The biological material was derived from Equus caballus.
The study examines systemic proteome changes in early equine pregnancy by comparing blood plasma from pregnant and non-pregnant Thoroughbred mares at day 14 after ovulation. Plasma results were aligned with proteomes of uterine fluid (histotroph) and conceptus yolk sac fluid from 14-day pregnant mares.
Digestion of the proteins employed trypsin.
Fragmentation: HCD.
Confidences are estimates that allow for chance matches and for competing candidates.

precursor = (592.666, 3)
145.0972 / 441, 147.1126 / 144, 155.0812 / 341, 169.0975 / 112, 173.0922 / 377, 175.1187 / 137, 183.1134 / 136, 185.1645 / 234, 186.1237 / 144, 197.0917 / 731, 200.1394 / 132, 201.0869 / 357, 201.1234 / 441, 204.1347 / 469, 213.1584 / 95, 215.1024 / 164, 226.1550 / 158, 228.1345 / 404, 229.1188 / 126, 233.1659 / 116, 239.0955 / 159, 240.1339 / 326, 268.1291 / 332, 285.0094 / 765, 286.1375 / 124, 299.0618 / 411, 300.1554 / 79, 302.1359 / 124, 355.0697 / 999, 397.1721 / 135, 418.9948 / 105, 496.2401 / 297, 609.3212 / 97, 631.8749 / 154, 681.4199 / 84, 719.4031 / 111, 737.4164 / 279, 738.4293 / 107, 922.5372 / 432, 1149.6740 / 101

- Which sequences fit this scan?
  {"[Acetyl]-ATAEVLNIGKKLYEGK": "confident"}

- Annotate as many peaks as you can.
  147.11 = y1, 186.12 = y2-H2O, 197.09 = b2-H2O, 204.13 = y2, 215.10 = b2, 268.13 = b3-H2O, 286.14 = b3, 300.16 = AEV internal, 302.14 = TAE internal, 397.17 = b4-H2O, 496.24 = y4, 609.32 = y5, 631.87 = y11^2, 681.42 = y12^2, 719.40 = y6-H2O, 737.42 = y6, 922.54 = y8, 1149.67 = y10